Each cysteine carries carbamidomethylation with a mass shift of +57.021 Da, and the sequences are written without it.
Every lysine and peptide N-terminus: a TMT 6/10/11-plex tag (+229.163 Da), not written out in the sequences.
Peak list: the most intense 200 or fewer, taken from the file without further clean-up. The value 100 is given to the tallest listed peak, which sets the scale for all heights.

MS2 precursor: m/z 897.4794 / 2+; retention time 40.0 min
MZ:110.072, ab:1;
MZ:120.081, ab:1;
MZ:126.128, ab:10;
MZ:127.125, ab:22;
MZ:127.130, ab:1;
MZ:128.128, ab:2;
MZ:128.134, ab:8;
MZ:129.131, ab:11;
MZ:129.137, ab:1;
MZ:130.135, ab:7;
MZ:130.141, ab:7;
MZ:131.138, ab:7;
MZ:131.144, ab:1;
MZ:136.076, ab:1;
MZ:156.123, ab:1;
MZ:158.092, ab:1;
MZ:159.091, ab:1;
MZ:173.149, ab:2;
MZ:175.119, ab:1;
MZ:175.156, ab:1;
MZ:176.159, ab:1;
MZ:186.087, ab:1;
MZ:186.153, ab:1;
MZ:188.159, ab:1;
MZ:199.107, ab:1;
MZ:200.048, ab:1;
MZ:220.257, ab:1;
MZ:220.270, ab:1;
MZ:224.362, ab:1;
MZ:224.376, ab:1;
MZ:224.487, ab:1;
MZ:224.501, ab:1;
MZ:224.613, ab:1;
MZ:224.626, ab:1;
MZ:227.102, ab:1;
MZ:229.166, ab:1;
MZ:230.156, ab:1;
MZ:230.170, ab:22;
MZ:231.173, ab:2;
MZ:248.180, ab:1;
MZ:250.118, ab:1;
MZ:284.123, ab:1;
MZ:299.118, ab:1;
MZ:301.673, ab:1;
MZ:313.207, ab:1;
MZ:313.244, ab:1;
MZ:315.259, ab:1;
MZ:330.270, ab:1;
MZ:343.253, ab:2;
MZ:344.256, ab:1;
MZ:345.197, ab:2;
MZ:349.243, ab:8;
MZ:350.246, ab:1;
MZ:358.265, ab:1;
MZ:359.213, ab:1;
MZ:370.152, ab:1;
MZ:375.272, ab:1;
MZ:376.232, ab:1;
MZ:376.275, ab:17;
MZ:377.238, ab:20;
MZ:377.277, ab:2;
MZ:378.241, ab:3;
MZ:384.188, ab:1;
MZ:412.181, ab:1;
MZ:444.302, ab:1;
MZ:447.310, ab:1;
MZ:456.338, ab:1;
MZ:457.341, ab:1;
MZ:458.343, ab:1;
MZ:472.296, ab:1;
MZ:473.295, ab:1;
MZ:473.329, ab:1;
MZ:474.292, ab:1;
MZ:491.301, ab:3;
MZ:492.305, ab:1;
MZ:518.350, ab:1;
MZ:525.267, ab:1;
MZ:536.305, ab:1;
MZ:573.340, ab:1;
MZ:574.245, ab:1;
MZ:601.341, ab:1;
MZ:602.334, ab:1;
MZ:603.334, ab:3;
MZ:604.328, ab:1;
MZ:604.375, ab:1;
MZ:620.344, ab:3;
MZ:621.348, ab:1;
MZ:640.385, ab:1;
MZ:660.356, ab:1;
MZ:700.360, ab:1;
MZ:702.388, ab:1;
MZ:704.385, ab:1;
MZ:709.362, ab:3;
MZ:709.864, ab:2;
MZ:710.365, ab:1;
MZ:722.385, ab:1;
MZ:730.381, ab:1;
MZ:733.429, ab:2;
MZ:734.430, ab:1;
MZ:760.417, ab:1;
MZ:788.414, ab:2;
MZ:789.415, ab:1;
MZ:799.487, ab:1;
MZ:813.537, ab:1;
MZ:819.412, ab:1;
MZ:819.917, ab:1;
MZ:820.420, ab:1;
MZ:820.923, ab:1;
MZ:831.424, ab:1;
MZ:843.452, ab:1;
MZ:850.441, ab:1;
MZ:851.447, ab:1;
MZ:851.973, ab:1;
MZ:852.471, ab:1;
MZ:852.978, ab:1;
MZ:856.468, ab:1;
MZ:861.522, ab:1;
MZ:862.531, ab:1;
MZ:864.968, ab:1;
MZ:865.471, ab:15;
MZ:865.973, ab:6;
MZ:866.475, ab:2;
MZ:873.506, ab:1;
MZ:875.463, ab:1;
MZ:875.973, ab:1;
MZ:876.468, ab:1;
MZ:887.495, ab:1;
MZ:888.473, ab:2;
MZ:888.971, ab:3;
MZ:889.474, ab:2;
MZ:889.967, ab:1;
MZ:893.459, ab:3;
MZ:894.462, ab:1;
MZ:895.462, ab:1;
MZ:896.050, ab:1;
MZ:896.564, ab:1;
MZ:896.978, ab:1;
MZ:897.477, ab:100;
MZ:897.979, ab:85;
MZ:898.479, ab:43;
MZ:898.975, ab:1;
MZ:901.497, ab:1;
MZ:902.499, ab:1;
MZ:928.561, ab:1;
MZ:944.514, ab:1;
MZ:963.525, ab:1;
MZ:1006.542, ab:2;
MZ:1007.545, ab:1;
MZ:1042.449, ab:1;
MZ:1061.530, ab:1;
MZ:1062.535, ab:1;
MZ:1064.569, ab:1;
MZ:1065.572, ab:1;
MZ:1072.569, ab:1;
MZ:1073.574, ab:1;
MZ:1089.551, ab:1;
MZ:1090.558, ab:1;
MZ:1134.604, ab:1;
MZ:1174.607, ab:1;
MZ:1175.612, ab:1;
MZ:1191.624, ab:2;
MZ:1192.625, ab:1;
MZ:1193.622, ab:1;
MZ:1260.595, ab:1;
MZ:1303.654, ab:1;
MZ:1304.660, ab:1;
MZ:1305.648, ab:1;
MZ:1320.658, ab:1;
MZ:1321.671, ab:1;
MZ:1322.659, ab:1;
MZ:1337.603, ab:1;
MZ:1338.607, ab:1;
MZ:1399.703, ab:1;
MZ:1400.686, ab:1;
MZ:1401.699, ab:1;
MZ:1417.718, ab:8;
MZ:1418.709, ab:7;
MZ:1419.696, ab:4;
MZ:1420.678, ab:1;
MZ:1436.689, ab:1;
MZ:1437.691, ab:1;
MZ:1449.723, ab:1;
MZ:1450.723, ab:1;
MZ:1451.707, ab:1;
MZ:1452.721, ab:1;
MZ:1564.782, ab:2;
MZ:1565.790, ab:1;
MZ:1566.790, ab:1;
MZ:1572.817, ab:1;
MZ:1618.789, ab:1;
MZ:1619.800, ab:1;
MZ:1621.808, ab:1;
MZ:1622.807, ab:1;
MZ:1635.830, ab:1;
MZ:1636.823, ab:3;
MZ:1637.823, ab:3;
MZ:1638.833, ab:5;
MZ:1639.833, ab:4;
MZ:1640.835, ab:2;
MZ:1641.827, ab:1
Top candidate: FPEGQICIEDK (firm)
Mods: only the fixed ones
Formula: C74[13C]8H130N16[15N]2O24S
Mass error: +0.4 ppm
Matched intensity: 80%
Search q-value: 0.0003
Order not fixed by the main ion series: none
What each peak is: 376.275 = y1+, 491.301 = y2+, 620.344 = y3+, 733.429 = y4+, 893.459 = y5+, 1006.542 = y6+, 1134.604 = y7+, 1191.624 = y8+, 1320.658 = y9+, 1417.718 = y10+, 709.362 = y10++, 377.238 = b1+, 474.292 = b2+, 603.334 = b3+, 660.356 = b4+, 788.414 = b5+, 901.497 = b6+, 1061.530 = b7+, 1174.607 = b8+, 1303.654 = b9+, 358.265 = y1-H2O+, 473.295 = y2-H2O+, 602.334 = y3-H2O+, 1399.703 = y10-H2O+, 700.360 = y10-H2O++, 349.243 = a1+, 760.417 = a5+, 873.506 = a6+, 888.473 = prec-H2O++, 888.971 = prec-NH3++, 897.477 = prec++, 158.092 = int. GQ-CO, 186.087 = int. GQ, 199.107 = int. PE-CO, 227.102 = int. PE, 284.123 = int. PEG, 412.181 = int. PEGQ, 525.267 = int. PEGQI, 120.081 = immonium F, 230.170 = tag ion, 126.128 = tag reporter, 127.125 = tag reporter, 127.130 = tag reporter, 128.128 = tag reporter, 128.134 = tag reporter, 129.131 = tag reporter, 129.137 = tag reporter, 130.135 = tag reporter, 130.141 = tag reporter, 131.138 = tag reporter, 131.144 = tag reporter, 231.173 = tag ion isotope, 350.246 = a1+ isotope, 377.277 = y1+ isotope, 378.241 = b1+ isotope, 492.305 = y2+ isotope, 621.348 = y3+ isotope, 709.864 = y10++ isotope, 710.365 = y10++ 2nd isotope, 734.430 = y4+ isotope, 789.415 = b5+ isotope, 889.474 = prec-NH3++ isotope, 894.462 = y5+ isotope, 895.462 = y5+ 2nd isotope, 897.979 = prec++ isotope, 898.479 = prec++ 2nd isotope, 898.975 = prec++ 3rd isotope, 902.499 = b6+ isotope, 1007.545 = y6+ isotope, 1062.535 = b7+ isotope, 1175.612 = b8+ isotope, 1192.625 = y8+ isotope, 1193.622 = y8+ 2nd isotope, 1304.660 = b9+ isotope, 1321.671 = y9+ isotope, 1418.709 = y10+ isotope

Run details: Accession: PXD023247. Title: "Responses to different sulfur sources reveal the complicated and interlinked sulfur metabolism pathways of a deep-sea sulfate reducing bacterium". This one is from Oceanidesulfovibrio marinus. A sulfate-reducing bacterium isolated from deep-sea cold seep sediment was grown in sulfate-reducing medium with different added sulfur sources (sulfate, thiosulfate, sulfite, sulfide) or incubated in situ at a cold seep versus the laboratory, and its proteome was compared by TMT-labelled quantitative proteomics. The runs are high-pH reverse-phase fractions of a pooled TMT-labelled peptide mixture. Peptides were generated by digestion with trypsin. Instrument used: Q Exactive Plus. Fragmentation used: HCD.